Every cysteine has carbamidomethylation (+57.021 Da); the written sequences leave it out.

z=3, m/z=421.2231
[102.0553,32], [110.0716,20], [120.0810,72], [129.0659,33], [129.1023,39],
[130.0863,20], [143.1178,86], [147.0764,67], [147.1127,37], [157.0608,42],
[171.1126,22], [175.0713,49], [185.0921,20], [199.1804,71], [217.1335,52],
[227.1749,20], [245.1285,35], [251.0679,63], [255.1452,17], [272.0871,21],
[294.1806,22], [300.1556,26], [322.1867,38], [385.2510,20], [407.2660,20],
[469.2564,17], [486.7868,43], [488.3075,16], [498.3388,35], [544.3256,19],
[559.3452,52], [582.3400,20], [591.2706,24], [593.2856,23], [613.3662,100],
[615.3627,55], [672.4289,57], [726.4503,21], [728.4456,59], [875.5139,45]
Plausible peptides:
- SSDPFIAHLFK (confidence 99%)
Modified residues: none | Calculated monoisotopic mass: 1260.6503 Da | Mass error: -2.2 ppm | Share of listed intensity explained: 45% | Cleavages seen: 9 of 10 | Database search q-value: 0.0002 | Protein: Myosin motor domain-containing protein (pdam_00004233, A0A3M6UH47) | Position in protein: 606-616 | Observed mass: 1260.647 Da | Order taken from the database: none
Ions assigned:
[102.0553,32] = ?, [110.0716,20] = imm(H), [120.0810,72] = imm(F), [129.0659,33] = ?, [129.1023,39] = y1-H2O,
[130.0863,20] = y1-NH3, [143.1178,86] = ?, [147.0764,67] = a2, [147.1127,37] = y1, [157.0608,42] = b2-H2O,
[171.1126,22] = ?, [175.0713,49] = b2, [185.0921,20] = ?, [199.1804,71] = ?, [217.1335,52] = ?,
[227.1749,20] = ?, [245.1285,35] = ?, [251.0679,63] = ?, [255.1452,17] = ?, [272.0871,21] = b3-H2O,
[294.1806,22] = y2, [300.1556,26] = ?, [322.1867,38] = internal-IAH, [385.2510,20] = ?, [407.2660,20] = y3,
[469.2564,17] = internal-FIAH, [486.7868,43] = y8^2, [488.3075,16] = ?, [498.3388,35] = ?, [544.3256,19] = y4,
[559.3452,52] = ?, [582.3400,20] = ?, [591.2706,24] = ?, [593.2856,23] = ?, [613.3662,100] = ?,
[615.3627,55] = y5, [672.4289,57] = ?, [726.4503,21] = ?, [728.4456,59] = y6, [875.5139,45] = y7

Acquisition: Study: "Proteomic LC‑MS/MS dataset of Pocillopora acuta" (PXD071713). The sample is from Pocillopora acuta. Sample conditions: material: whole larvae (pool of 10); time: planula larva. The peptides come from proteins digested with trypsin. Note that the data were acquired on Q Exactive HF with HCD fragmentation.